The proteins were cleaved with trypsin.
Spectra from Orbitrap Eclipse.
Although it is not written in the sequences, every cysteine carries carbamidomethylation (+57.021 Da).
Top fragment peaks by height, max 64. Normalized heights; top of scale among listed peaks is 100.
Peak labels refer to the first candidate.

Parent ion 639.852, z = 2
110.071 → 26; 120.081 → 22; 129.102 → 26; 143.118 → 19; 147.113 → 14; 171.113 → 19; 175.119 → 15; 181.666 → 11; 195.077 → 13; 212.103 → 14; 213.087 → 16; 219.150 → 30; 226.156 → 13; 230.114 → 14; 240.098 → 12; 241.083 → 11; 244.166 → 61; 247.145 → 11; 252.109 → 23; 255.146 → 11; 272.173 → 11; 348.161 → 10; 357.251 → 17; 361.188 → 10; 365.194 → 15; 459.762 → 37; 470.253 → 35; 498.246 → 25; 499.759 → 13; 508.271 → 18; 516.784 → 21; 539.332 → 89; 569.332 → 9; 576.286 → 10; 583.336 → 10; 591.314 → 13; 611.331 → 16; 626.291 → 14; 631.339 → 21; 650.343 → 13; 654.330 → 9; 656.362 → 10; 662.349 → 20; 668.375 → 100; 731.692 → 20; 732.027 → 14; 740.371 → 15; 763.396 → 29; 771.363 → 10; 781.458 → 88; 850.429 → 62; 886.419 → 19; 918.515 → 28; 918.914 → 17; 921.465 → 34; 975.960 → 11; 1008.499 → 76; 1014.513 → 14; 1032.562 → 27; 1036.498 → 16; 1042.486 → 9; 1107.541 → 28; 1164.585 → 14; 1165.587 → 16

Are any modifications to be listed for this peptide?
Modifications to report: none.

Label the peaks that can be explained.
mz,ion
110.071,immonium H
120.081,immonium F
175.119,y1
219.150,a2
247.145,b2
252.109,int. NH
255.146,y2-NH3
272.173,y2
361.188,b3
365.194,int. NHI
459.762,y8++
470.253,a4
498.246,b4
508.271,y9-NH3++
516.784,y9++
539.332,y5
583.336,a5
611.331,b5
631.339,p-NH3++
668.375,y6
740.371,b6
781.458,y7
918.515,y8
1032.562,y9

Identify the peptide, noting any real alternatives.
FVNHIEPVAPR
Match confidence: 99%
Probably co-isolated: IGVSASTASESIR (2+), giving b2 171.113, y5 591.314, y6 662.349, y7 763.396, y8 850.429, y9 921.465, y10 1008.499, y12 1164.585